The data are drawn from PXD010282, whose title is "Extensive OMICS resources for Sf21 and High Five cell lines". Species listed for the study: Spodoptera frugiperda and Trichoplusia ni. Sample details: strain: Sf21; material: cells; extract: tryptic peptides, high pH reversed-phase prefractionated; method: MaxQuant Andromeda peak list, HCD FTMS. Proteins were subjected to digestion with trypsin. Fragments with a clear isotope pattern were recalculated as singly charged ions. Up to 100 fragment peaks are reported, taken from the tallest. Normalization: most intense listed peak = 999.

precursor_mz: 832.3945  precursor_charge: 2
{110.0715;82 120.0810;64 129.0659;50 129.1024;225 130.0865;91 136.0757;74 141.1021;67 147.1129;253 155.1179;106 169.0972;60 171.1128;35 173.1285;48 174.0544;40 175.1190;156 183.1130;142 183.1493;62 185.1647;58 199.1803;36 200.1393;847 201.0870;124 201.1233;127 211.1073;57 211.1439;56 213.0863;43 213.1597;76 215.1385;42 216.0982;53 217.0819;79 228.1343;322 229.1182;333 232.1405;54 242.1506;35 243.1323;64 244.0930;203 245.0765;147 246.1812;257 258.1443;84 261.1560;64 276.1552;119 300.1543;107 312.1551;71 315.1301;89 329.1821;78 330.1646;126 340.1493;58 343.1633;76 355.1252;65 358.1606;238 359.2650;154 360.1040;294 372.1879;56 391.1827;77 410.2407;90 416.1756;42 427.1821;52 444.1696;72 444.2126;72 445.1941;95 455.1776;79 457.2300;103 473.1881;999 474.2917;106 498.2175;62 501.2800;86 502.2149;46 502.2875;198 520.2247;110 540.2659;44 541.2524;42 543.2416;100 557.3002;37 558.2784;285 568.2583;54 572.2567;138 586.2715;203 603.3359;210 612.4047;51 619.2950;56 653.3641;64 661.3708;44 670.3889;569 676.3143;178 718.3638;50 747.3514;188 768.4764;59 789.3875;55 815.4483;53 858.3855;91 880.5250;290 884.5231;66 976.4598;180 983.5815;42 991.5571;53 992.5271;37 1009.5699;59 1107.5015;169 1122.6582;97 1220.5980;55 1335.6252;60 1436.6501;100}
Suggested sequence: NITDLMTQAGVEN[Deamidated]EK, 0.99
Molecular formula: C68H114N18O28S | Theoretical neutral mass: 1662.7771 Da | Matched intensity: 39% | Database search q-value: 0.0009 | Neutral mass: 1662.774 Da
Peak labels:
| m/z | ion |
|---|---|
| 129.1024 | y1-H2O |
| 130.0865 | y1-NH3 |
| 147.1129 | y1 |
| 200.1393 | a2 |
| 211.1073 | b2-NH3 |
| 228.1343 | b2 |
| 258.1443 | y2-H2O |
| 276.1552 | y2 |
| 312.1551 | b3-NH3 |
| 329.1821 | b3 |
| 330.1646 | int(ITD) |
| 391.1827 | y3 |
| 427.1821 | b4-NH3 |
| 444.2126 | b4 |
| 473.1881 | int(VEN[Deamidated]E) |
| 502.2149 | y4-H2O |
| 520.2247 | y4 |
| 540.2659 | b5-NH3 |
| 557.3002 | b5 |
| 619.2950 | y5 |
| 676.3143 | y6 |
| 747.3514 | y7 |
| 789.3875 | b7 |
| 858.3855 | y8-NH3 |
| 976.4598 | y9 |
| 1107.5015 | y10 |
| 1335.6252 | y12 |
| 1436.6501 | y13 |